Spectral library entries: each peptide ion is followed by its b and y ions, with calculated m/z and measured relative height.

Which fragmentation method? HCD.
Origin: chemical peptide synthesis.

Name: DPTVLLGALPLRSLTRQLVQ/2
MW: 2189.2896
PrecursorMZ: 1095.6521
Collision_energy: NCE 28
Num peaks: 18
147.076 1 y1
246.145 1 y2
413.203 1 b4
526.287 1 b5
639.371 1 b6
696.393 1 b7
747.959 1 y13 2+
767.430 1 b8
852.512 1 b16 2+
880.514 1 b9
916.541 1 b17 2+
939.088 1 y17 2+
944.552 1 y8
973.083 1 b18 2+
989.612 2 y18 2+
1022.617 6 b19 2+
1038.139 100 y19 2+
1246.752 1 b12

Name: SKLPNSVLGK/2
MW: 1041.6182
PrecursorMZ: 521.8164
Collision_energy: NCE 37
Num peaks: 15
147.113 8 y1
204.134 19 y2
216.134 66 b2
317.218 26 y3
329.218 43 b3
357.711 9 y7 2+
416.287 7 y4
478.300 1 y9 2+
503.319 11 y5
540.314 2 b5
617.362 10 y6
627.346 2 b6
714.414 100 y7
726.414 1 b7
827.499 26 y8

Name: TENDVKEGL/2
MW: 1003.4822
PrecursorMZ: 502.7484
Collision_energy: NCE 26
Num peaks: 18
132.102 5 y1
189.123 5 y2
231.098 60 b2
318.166 2 y3
345.140 4 b3
387.703 3 y7 2+
408.690 1 b7 2+
437.201 3 b8 2+
446.261 22 y4
452.225 3 y8 2+
460.167 7 b4
545.329 19 y5
559.236 3 b5
660.356 17 y6
774.399 100 y7
816.373 4 b7
873.395 4 b8
903.442 6 y8